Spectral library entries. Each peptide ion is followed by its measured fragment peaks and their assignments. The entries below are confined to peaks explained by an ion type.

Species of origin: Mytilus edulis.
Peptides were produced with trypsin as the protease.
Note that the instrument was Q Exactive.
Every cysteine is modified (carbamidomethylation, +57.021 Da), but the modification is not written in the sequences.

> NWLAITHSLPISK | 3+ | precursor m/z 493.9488
110.0711 77 immonium H
129.1019 66 y1-H2O
130.0858 49 y1-NH3
147.1121 54 y1
159.0908 78 immonium W
216.1328 19 y2-H2O
234.1440 64 y2
273.1335 100 a2
284.1017 18 b2-NH3
298.1743 22 SLP internal
301.1268 10 b2
338.1821 10 HSL internal
391.2301 22 y7++
432.7491 9 y8-H2O++
441.7515 19 y8++
444.2802 74 y4
510.2648 10 b9-NH3++
533.8125 22 y10++
557.3637 9 y5
644.4022 34 y6
781.4470 25 y7
882.5034 35 y8
Certainty: very strong

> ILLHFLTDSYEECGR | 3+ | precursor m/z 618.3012
133.0425 4 immonium C(cam)
136.0753 63 immonium Y
158.0919 7 y1-NH3
175.1184 14 y1
199.1801 14 a2
215.1135 4 y2-NH3
217.0812 4 TD internal
223.1543 5 LH-CO internal
227.1747 9 b2
232.1396 15 y2
251.1488 12 LH internal
257.1392 5 HF-CO internal
285.1339 9 HF internal
364.2329 11 LLH internal
375.1415 11 y3-NH3
392.1691 33 y3
398.2171 15 LHF internal
449.3197 8 a4
477.3181 17 b4
503.2022 10 y4-H2O
511.3016 14 LLHF internal
521.2121 69 y4
596.3885 9 a5
624.3852 29 b5
632.2435 23 y5-H2O
650.2538 100 y5
737.4690 19 b6
813.3134 23 y6
820.5013 4 b7-H2O
838.5172 5 b7
900.3433 18 y7
953.5424 13 b8
1015.3749 10 y8
1022.5638 15 b9-H2O
1040.5732 15 b9
1116.4227 5 y9
1229.5094 5 y10
Certainty: very strong